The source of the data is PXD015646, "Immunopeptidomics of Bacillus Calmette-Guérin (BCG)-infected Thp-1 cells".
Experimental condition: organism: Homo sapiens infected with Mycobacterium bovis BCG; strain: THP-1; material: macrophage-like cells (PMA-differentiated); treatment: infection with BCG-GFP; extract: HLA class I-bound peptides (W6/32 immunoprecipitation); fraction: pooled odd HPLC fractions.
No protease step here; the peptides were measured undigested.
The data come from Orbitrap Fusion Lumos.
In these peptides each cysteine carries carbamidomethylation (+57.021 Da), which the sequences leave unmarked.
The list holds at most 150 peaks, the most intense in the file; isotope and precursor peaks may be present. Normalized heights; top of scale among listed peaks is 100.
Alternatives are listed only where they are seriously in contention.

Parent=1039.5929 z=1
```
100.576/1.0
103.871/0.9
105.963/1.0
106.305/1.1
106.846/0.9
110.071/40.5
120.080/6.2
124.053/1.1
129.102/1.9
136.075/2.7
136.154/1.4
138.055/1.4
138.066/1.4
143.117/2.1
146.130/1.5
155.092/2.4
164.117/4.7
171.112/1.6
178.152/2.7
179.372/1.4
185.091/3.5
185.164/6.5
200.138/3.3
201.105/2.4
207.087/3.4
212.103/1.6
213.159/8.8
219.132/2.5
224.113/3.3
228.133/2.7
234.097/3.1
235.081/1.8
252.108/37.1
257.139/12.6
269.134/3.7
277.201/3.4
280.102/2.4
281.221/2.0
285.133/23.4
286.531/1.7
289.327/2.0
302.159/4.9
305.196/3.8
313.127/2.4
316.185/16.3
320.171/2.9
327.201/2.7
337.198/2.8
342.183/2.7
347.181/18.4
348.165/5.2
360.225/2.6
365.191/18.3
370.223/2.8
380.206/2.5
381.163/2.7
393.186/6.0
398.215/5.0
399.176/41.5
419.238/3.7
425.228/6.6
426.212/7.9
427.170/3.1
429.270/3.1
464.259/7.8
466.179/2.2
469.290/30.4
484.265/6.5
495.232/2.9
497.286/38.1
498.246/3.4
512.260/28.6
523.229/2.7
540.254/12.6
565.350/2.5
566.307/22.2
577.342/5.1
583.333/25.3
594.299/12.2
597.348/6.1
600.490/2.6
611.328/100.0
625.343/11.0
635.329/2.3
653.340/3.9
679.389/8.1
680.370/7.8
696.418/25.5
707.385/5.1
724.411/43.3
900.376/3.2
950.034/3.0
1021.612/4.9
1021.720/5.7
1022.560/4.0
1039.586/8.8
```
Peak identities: 219.132 -> y2, 316.185 -> y3, 429.270 -> y4, 680.370 -> y6, 213.159 -> b2, 360.225 -> b3, 497.286 -> b4, 611.328 -> b5, 724.411 -> b6, 594.299 -> b5-NH3, 707.385 -> b6-NH3, 185.164 -> a2, 469.290 -> a4, 583.333 -> a5, 696.418 -> a6, 1022.560 -> precursor-NH3, 1039.586 -> precursor, 365.191 -> int. HNL, 398.215 -> int. LFH, 399.176 -> int. FHN, 512.260 -> int. LFHN, 110.071 -> imm. H, 120.080 -> imm. F
Top candidate: VLFHNLPSL
Est. probability: 99%
Modifications: none
Formula: C50H78N12O12
Calculated monoisotopic mass: 1038.5862 Da
Precursor mass error: -0.6 ppm
Explained intensity: 58%
Residues whose order the peaks leave open: V1-L2, S8-L9